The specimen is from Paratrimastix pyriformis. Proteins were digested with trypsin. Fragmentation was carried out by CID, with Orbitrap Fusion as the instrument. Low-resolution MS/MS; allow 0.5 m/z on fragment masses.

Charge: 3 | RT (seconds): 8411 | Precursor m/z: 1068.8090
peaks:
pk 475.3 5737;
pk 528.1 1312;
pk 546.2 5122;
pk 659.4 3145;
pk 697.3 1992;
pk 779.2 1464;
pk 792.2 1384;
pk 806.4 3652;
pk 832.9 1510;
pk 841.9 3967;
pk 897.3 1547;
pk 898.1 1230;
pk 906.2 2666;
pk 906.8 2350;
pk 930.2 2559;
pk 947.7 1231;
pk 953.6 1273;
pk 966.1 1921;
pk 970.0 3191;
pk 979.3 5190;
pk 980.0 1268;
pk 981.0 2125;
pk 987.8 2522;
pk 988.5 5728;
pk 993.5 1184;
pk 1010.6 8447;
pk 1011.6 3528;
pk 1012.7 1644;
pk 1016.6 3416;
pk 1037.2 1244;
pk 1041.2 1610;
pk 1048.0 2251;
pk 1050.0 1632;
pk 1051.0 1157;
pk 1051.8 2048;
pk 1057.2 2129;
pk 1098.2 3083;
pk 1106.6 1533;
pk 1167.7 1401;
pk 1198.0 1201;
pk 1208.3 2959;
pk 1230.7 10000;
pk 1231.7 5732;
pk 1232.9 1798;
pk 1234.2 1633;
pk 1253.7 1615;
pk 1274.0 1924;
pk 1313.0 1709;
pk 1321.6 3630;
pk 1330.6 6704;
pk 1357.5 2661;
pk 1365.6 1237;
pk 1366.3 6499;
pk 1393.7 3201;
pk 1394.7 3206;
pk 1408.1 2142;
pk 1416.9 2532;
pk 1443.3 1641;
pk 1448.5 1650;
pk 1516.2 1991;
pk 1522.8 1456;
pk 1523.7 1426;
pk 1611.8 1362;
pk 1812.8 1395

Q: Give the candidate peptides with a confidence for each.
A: DGHGPAWANSLFEDNAEYGYGM[Oxidation]FLATAQR (prob. 0.99)

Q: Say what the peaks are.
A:
m/z 475.3: y4
m/z 546.2: y5
m/z 659.4: y6
m/z 953.6: y8
m/z 1010.6: y9
m/z 1230.7: y11
m/z 1393.7: y12
m/z 697.3: y12^2
m/z 1522.8: y13
m/z 1050.0: y18^2
m/z 1448.5: y26^2
m/z 1253.7: b12
m/z 1611.8: b15
m/z 841.9: b16^2
m/z 906.8: b17^2
m/z 987.8: b18^2
m/z 1016.6: b19^2
m/z 1098.2: b20^2
m/z 1274.0: b23^2
m/z 832.9: b16-H2O^2
m/z 806.4: y7 or b15^2
m/z 993.5: b10 or y9-NH3
m/z 1106.6: b11 or y19^2
m/z 1365.6: b25^2 or b13-NH3
m/z 1011.6: y9+i
m/z 1231.7: y11+i
m/z 1394.7: y12+i
m/z 1523.7: y13+i

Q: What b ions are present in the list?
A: b12, b15, b16, b17, b18, b19, b20 and b23.

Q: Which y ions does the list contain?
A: y4, y5, y6, y8, y9, y11, y12, y13, y18 and y26.

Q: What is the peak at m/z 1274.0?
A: You are looking at b23^2 at m/z 1274.0, which corresponds to the first 23 residues (DGHGPAWANSLFEDNAEYGYGMF), charge 2+.